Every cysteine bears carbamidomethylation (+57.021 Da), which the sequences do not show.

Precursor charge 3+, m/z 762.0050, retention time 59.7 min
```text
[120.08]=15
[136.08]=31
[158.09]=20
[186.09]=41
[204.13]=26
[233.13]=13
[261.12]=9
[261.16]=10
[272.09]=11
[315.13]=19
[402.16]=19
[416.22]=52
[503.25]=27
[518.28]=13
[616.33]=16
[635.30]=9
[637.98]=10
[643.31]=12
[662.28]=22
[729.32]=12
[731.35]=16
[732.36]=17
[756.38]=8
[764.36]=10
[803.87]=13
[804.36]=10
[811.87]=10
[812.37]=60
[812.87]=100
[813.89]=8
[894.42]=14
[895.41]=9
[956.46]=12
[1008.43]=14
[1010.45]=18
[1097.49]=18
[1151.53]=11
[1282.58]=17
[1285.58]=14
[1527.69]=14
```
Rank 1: NAESPYPPFGGASDYDLSPDGK
Posterior probability: 0.90
Alternatives: none
Chemical formula: C101H142N24O37 | Theoretical neutral mass: 2282.9968 Da | Precursor mass error: -1.6 ppm | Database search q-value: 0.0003 | Taxon: Aspergillus oryzae | Precursor neutral mass: 2282.993 Da | Residues whose order the peaks leave open: N1-A2, P5-Y6, P7-D14, P19-D20, G21-K22
What each peak is:
- 120.08: imm. F
- 136.08: imm. Y
- 158.09: a2
- 186.09: b2
- 204.13: y2
- 233.13: internal PY-CO
- 261.12: internal PY
- 315.13: b3
- 402.16: b4
- 416.22: y4
- 503.25: y5
- 616.33: y6
- 662.28: b6
- 731.35: y7
- 811.87: y16++
- 894.42: y8

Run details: The study covers Lathyrus oleraceus and Aspergillus oryzae RIB40. Protease: trypsin. Recorded on Orbitrap Exploris 480.